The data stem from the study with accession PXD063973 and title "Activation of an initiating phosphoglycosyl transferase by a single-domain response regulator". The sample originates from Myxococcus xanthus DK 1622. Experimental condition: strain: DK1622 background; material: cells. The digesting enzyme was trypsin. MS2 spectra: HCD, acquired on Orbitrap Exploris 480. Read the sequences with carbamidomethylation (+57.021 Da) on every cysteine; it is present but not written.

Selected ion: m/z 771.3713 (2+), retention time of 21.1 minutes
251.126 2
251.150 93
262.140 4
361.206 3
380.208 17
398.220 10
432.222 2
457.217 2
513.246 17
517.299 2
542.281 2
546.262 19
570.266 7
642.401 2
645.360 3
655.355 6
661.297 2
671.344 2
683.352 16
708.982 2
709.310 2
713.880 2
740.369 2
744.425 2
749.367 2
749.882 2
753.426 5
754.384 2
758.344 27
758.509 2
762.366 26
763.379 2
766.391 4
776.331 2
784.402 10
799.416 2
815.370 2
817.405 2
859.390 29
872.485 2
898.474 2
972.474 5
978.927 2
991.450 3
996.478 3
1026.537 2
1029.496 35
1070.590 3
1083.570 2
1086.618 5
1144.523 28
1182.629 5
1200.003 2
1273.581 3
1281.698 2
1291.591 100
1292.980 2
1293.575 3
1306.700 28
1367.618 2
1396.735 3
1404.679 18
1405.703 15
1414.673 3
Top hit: HLFDGITPDNAGER (very high)
Calculated monoisotopic mass: 1540.7270 Da | Error: +0.7 ppm | Protein: DUF3445 domain-containing protein (MXAN_7111, Q1CWJ9) | Taxon: Myxococcus xanthus | Observed mass: 1540.728 Da
Marked peaks:
251.126 2 unassigned
251.150 93 b2
262.140 4 unassigned
361.206 3 unassigned
380.208 17 b3-H2O
398.220 10 b3
432.222 2 y4
457.217 2 unassigned
513.246 17 b4
517.299 2 unassigned
542.281 2 unassigned
546.262 19 y5
570.266 7 b5
642.401 2 unassigned
645.360 3 unassigned
655.355 6 a6
661.297 2 y6
671.344 2 unassigned
683.352 16 b6
708.982 2 unassigned
709.310 2 unassigned
713.880 2 unassigned
740.369 2 unassigned
744.425 2 unassigned
749.367 2 unassigned
749.882 2 unassigned
753.426 5 unassigned
754.384 2 unassigned
758.344 27 y7
758.509 2 unassigned
762.366 26 prec-H2O++
763.379 2 unassigned
766.391 4 b7-H2O
776.331 2 unassigned
784.402 10 b7
799.416 2 unassigned
815.370 2 unassigned
817.405 2 unassigned
859.390 29 y8
872.485 2 unassigned
898.474 2 unassigned
972.474 5 y9
978.927 2 unassigned
991.450 3 unassigned
996.478 3 b9
1026.537 2 unassigned
1029.496 35 y10
1070.590 3 unassigned
1083.570 2 unassigned
1086.618 5 unassigned
1144.523 28 y11
1182.629 5 unassigned
1200.003 2 unassigned
1273.581 3 y12-H2O
1281.698 2 unassigned
1291.591 100 y12
1292.980 2 unassigned
1293.575 3 unassigned
1306.700 28 unassigned
1367.618 2 b13
1396.735 3 unassigned
1404.679 18 y13
1405.703 15 unassigned
1414.673 3 unassigned